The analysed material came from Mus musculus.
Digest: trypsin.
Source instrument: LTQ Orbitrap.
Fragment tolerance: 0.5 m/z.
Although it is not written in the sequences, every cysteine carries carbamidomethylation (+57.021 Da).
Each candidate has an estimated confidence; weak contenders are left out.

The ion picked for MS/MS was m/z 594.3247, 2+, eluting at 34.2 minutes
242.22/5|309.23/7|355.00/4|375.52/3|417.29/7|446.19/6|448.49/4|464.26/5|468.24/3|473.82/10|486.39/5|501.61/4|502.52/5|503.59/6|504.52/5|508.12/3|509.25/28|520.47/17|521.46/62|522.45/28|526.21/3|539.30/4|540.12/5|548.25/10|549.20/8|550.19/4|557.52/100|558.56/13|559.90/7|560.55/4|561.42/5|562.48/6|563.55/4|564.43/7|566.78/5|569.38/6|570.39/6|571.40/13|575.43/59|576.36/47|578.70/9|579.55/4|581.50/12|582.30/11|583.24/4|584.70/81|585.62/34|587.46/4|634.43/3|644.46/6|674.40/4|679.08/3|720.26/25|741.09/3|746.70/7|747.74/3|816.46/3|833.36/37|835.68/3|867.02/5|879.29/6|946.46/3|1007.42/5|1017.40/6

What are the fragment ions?
309.23 [y2], 446.19 [y3], 720.26 [y5], 833.36 [y6], 946.46 [y7], 473.82 [y7++], 1017.40 [y8], 509.25 [y8++], 242.22 [b3], 468.24 [b5], 879.29 [b8], 1007.42 [b9]

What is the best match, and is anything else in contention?
AVAILCNHQR(+6.02)
Certainty: 0.99